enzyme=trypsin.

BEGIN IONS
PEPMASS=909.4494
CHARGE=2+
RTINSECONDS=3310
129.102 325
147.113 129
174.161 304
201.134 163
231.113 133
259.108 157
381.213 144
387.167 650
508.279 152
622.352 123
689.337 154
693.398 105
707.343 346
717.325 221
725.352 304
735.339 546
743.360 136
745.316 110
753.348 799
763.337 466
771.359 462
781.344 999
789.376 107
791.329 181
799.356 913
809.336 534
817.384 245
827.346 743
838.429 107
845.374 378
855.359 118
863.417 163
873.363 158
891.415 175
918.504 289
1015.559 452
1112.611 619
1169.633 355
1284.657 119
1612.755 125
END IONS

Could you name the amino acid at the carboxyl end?
Lysine (K)

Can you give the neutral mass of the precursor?
Take the m/z, subtract 1.00728, multiply what remains by 2, and you get 1816.884 Da.

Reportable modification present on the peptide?
Yes, it carries cyclisation to pyroglutamate on the N-terminus.

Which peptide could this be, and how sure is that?
[Gln->pyro-Glu]-QFQFDGPPPQAGAIYAK
Confidence: very strong
Lower-ranked matches: none

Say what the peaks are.
387.167: b3; 1112.611: y11; 1015.559: y10; 1169.633: y12; 129.102: y1-H2O; 918.504: y9; 259.108: b2; 508.279: y10 2+; 381.213: y3; 231.113: a2; 147.113: y1; 622.352: y6; 1284.657: y13; 693.398: y7

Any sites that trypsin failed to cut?
No missed sites.

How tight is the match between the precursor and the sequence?
The calculated m/z is 909.4465, so the error is +3.2 ppm.

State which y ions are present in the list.
y1, y3, y6, y7, y9, y10, y11, y12 and y13.

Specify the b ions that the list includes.
b2 and b3.